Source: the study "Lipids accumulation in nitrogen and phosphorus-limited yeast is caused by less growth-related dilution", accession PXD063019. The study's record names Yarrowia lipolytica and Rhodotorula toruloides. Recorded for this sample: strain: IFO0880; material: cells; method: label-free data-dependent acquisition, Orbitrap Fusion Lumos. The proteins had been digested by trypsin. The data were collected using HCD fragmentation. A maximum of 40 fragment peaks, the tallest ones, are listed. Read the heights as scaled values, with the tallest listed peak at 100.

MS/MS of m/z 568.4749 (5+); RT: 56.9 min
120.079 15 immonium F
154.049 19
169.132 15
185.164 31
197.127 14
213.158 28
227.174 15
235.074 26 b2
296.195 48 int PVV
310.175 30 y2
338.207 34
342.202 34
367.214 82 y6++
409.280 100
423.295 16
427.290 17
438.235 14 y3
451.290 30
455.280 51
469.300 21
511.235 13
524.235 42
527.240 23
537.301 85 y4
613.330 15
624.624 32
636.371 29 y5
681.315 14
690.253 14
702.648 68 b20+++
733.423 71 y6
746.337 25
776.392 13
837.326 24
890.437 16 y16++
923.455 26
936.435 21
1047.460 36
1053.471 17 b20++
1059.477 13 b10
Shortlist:
- SM(+15.99)LSDHATSLPIFHGHGDADPVVQYK	good, 90%
Modifications: oxidation on M2
Formula: C125H188N34O40S
Calculated monoisotopic mass: 2837.3443 Da
Matched intensity: 42%
Backbone bonds with an ion: 7 of 25
Neutral mass: 2837.338 Da
Order taken from the database: S1-M2, L3-L10, P11-D20, Y25-K26